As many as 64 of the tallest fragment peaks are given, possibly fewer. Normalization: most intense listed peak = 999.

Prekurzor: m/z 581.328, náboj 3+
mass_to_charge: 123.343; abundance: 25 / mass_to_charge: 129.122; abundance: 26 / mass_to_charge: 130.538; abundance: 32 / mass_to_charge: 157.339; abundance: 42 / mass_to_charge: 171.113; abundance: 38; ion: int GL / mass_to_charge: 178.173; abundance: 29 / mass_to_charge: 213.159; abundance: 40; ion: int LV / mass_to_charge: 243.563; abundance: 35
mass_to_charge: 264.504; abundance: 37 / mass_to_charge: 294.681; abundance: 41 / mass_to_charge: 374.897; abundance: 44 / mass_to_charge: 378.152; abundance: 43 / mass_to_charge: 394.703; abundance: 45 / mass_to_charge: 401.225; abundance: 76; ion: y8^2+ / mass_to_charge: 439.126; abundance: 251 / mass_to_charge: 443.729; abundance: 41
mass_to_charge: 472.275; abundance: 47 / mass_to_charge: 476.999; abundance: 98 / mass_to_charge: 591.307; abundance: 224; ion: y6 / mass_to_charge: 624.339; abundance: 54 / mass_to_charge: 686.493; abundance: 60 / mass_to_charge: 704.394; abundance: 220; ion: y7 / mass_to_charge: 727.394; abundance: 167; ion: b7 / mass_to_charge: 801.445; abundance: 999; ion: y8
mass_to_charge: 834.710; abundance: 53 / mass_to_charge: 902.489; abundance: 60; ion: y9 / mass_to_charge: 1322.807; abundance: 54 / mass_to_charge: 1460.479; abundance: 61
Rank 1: QGLESLVITPISQASAK - good, 90%
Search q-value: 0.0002
Measured neutral mass: 1740.962 Da
Order taken from the database: Q1-V7, S12-K17

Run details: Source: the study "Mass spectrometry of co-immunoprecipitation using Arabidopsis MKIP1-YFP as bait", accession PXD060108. The biological source of the sample is Arabidopsis thaliana. Experimental condition: strain: Col-0; extract: anti-YFP co-immunoprecipitate. The peptides come from proteins digested with trypsin. The mass spectrometer was Q Exactive. Fragments with a clear isotope pattern were recalculated as singly charged ions.